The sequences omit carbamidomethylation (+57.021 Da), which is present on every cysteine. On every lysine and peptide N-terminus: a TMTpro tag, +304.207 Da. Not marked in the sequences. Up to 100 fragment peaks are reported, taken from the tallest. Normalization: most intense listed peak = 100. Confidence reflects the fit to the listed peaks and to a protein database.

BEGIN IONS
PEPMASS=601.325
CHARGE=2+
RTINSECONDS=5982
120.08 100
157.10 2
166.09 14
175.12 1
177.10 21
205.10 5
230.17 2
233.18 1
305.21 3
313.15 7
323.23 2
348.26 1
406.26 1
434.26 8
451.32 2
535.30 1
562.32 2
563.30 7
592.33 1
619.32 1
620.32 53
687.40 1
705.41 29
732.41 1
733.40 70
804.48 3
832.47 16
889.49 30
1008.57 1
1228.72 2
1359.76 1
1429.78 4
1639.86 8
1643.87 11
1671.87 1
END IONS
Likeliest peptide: EEGIVGFF
Est. probability: 0.99
Alternatives: n/a
Mods: only the fixed ones; Formula: C51[13C]7H85N9[15N]2O16; Calculated monoisotopic mass: 1200.6351 Da; Bonds covered: 7 of 7; Peptide ends: one end was not made by the enzyme; Residues whose order the peaks leave open: none
What each peak is: 166.09 [y1], 313.15 [y2], 434.26 [b1], 563.30 [b2], 620.32 [b3], 733.40 [b4], 832.47 [b5], 889.49 [b6], 406.26 [a1], 535.30 [a2], 705.41 [a4], 804.48 [a5], 157.10 [int. VG], 177.10 [int. GF-28], 205.10 [int. GF], 120.08 [imm. F], 305.21 [intact tag]

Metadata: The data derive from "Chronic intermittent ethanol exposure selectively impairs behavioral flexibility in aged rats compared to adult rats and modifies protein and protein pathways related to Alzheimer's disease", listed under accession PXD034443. The sample derives from Rattus norvegicus. Sample conditions: material: hippocampus; time: aged (70 weeks old at start); tmt mix: ethanol gavage and water gavage rats; fraction: 21. The peptides result from digestion with trypsin. Instrument for these spectra: Q Exactive HF.